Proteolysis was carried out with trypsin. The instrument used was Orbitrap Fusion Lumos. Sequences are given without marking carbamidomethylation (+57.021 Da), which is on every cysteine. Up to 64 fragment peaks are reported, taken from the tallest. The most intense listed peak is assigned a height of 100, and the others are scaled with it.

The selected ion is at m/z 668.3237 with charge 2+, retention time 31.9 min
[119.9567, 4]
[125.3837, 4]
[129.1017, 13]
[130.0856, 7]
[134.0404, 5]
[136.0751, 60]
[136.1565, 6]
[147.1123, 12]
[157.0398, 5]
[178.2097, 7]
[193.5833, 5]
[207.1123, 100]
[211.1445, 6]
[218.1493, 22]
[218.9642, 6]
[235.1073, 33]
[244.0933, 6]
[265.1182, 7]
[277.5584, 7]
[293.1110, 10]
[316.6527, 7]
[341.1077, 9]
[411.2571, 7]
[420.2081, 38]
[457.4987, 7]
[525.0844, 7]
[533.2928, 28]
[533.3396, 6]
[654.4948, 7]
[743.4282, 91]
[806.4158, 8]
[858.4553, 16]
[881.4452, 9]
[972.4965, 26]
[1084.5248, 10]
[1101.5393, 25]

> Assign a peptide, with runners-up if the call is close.
AYENDPLISDAK
P(correct): 99%
Alternatives: -

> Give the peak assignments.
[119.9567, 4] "unknown"
[125.3837, 4] "unknown"
[129.1017, 13] "y1-H2O"
[130.0856, 7] "y1-NH3"
[134.0404, 5] "unknown"
[136.0751, 60] "imm Y"
[136.1565, 6] "unknown"
[147.1123, 12] "y1"
[157.0398, 5] "unknown"
[178.2097, 7] "unknown"
[193.5833, 5] "unknown"
[207.1123, 100] "a2"
[211.1445, 6] "int PL"
[218.1493, 22] "y2"
[218.9642, 6] "unknown"
[235.1073, 33] "b2"
[244.0933, 6] "int EN"
[265.1182, 7] "int YE-CO"
[277.5584, 7] "unknown"
[293.1110, 10] "int YE"
[316.6527, 7] "unknown"
[341.1077, 9] "unknown"
[411.2571, 7] "int PLIS"
[420.2081, 38] "y4"
[457.4987, 7] "unknown"
[525.0844, 7] "unknown"
[533.2928, 28] "y5"
[533.3396, 6] "unknown"
[654.4948, 7] "unknown"
[743.4282, 91] "y7"
[806.4158, 8] "unknown"
[858.4553, 16] "y8"
[881.4452, 9] "unknown"
[972.4965, 26] "y9"
[1084.5248, 10] "unknown"
[1101.5393, 25] "y10"

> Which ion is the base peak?
m/z 207.1123 is labelled a2, which refers to the first 2 residues (AY), charge 1+, minus CO.